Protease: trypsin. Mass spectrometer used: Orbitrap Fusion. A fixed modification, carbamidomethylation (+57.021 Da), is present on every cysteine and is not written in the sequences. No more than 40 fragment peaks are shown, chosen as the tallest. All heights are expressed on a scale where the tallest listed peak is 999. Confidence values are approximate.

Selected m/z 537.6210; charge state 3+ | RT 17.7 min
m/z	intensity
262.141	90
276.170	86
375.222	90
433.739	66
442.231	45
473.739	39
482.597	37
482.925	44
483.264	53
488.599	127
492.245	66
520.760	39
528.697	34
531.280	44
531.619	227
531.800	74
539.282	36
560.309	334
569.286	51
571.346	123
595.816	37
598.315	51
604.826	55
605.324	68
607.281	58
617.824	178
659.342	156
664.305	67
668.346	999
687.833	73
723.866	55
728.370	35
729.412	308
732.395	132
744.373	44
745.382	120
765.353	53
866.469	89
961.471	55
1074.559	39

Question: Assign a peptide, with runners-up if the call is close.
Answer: FKTDGPVHGTPVIDK
Confidence: firm

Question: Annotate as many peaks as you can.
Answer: y13(2+) 668.346, y11(2+) 560.309, y7 729.412, parent-18(3+) 531.619, y12(2+) 617.824, y13-18(2+) 659.342, y14(2+) 732.395, y14(3+) 488.599, y5 571.346, b7 745.382, y2 262.141, y3 375.222, y8 866.469, b2 276.170, y10(2+) 531.800, y8(2+) 433.739, b4 492.245, b14-18(2+) 723.866, b11(2+) 569.286, b10(2+) 520.760